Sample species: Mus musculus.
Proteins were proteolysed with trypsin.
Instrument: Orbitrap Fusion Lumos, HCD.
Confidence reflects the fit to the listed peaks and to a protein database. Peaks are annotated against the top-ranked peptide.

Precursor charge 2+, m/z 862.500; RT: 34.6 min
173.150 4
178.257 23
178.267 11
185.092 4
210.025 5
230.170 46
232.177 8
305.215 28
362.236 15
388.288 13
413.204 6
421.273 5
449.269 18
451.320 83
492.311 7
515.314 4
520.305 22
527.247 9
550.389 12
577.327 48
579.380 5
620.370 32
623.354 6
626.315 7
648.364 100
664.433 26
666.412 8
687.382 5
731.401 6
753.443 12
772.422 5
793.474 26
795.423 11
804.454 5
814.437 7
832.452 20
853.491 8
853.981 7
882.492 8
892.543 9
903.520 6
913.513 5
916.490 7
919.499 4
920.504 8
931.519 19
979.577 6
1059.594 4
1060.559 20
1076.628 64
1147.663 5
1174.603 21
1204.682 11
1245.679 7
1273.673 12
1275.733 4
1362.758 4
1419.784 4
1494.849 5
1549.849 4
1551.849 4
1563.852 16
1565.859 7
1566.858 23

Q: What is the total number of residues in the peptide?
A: Peptide length = 12 residues.

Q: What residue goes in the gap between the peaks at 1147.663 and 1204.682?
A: A gap of 57.019 fits glycine (G), residue mass 57.021.

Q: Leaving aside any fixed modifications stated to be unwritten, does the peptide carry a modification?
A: Yes. The peptide carries the following: a TMTpro tag on the N-terminus and a TMTpro tag on K12.

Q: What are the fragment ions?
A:
PS internal: 185.092
whole tag: 305.215
b_1: 362.236
PSVE internal: 413.204
a_2: 421.273
b_2: 449.269
y_1: 451.320
a_3: 492.311
b_3: 520.305
PSVEN internal: 527.247
y_2: 550.389
b_4: 577.327
a_5: 620.370
PSVENV internal: 626.315
b_5: 648.364
y_3: 664.433
y_4: 793.474
a_7: 804.454
b_7-18: 814.437
b_7: 832.452
parent-18^2: 853.491
parent-17^2: 853.981
y_5: 892.543
a_8: 903.520
b_8-18: 913.513
b_8: 931.519
y_6: 979.577
y_7-17: 1059.594
b_9: 1060.559
y_7: 1076.628
y_8: 1147.663
b_10: 1174.603
y_9: 1204.682
a_11: 1245.679
b_11: 1273.673
y_10: 1275.733
y_11: 1362.758

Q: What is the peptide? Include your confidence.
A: (tmtpro)-GSAGAPSVENVK(tmtpro)
P(correct): 0.99

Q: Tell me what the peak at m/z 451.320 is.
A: m/z 451.320, ion y_1, the last residue (K), charge 1+.